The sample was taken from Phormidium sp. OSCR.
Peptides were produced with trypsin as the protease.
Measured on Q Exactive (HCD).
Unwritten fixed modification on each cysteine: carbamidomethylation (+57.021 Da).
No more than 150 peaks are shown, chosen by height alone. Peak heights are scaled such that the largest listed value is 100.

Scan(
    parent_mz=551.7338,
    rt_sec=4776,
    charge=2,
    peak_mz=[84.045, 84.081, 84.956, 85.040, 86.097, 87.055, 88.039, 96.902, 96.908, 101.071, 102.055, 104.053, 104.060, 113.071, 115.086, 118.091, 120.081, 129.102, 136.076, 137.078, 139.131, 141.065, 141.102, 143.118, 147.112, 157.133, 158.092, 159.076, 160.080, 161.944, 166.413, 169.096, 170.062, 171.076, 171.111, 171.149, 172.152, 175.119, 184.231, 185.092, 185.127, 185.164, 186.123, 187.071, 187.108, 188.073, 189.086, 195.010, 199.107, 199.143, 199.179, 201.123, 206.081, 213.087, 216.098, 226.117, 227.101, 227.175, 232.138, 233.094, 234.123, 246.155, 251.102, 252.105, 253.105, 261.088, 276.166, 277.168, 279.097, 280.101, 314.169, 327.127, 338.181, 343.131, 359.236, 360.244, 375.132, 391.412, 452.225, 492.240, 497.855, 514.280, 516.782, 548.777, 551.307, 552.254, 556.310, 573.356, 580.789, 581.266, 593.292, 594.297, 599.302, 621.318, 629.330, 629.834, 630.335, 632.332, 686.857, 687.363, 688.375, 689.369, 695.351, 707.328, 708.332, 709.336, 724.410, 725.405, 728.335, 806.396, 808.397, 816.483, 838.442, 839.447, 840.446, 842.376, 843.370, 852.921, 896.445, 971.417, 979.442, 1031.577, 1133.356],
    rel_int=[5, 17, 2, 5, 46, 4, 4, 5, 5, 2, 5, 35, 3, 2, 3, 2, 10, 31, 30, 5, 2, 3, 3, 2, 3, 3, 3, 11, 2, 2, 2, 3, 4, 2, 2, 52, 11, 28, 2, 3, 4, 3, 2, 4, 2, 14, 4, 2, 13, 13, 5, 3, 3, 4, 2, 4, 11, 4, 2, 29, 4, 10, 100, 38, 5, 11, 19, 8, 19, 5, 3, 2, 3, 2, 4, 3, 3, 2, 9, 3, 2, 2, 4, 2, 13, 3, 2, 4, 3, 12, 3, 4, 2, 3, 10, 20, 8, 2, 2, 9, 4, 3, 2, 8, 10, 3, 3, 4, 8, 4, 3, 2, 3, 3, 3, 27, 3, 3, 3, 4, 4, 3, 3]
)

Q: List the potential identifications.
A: MENFENYR (very strong, 99%)

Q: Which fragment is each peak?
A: immonium E-H2O 84.045, immonium N 87.055, immonium E 102.055, immonium M 104.053, immonium F 120.081, immonium Y 136.076, immonium Y 13C 137.078, y1-NH3 158.092, y1 175.119, a2 233.094, b2 261.088, y2 338.181, b3 375.132, y3 452.225, y4 581.266, y5 728.335, y6 842.376, y7 971.417

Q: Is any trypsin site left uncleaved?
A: The peptide contains none.

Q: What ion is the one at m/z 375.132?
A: The ion b3 gives the peak at m/z 375.132; it corresponds to the first 3 residues (MEN), charge 1+.

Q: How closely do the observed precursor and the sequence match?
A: Theoretical m/z 551.7347; mass error -1.7 ppm.